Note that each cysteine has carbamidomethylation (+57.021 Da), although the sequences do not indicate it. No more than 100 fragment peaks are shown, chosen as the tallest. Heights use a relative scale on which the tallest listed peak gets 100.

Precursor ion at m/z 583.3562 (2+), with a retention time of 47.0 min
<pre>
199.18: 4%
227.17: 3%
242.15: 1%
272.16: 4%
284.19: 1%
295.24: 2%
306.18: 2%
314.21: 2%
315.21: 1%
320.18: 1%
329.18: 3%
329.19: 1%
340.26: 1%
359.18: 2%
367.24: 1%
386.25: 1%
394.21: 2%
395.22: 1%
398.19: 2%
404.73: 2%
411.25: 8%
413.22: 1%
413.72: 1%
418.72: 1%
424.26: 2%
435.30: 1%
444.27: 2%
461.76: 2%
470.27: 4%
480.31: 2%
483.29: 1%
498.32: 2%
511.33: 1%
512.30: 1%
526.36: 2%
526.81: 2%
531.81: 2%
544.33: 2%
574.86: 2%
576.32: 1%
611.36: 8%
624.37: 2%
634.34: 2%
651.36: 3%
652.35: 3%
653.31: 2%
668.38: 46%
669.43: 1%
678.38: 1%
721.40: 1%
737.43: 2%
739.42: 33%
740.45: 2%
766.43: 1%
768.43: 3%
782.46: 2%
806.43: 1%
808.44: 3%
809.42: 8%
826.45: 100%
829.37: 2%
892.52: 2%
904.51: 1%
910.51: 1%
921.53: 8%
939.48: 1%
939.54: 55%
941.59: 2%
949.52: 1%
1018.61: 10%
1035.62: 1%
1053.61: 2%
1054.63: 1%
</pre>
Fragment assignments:
* 411.25 = y3 +HVR
* 611.36 = y5 +TV
* 306.18 = y5^2
* 668.38 = y6 +G
* 739.42 = y7 +A
* 826.45 = y8 +S
* 413.72 = y8^2
* 939.54 = y9 +I
* 470.27 = y9^2
* 526.81 = y10^2 +L
* 227.17 = b2 +LL
* 340.26 = b3 +I
* 498.32 = b5 +SA
* 892.52 = b9
* 394.21 = y3-NH3
* 651.36 = y6-NH3
* 721.40 = y7-H2O
* 808.44 = y8-H2O
* 809.42 = y8-NH3
* 404.73 = y8-H2O^2
* 921.53 = y9-H2O
* 461.76 = y9-NH3^2
* 480.31 = b5-H2O
* 199.18 = a2
* 272.16 = internal ISA
* 329.18 = internal ISAG
Peptide: LLISAGTVHVR [very strong, 99%]
Modified residues: none
Formula: C52H92N16O14
Calculated monoisotopic mass: 1164.6979 Da
Mass error: -0.0 ppm
Explained intensity: 79%
Backbone bonds with an ion: 8 of 10
Protein match: Transcriptional regulator (BKM63_18305, A0A1B2U4Y1)
Taxon: Flavobacterium johnsoniae

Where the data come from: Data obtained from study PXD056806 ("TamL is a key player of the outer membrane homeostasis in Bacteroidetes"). Organism of origin: Flavobacterium johnsoniae. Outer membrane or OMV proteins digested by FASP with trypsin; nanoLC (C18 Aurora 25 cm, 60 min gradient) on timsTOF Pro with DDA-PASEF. enzyme=trypsin. Data were collected on timsTOF Pro.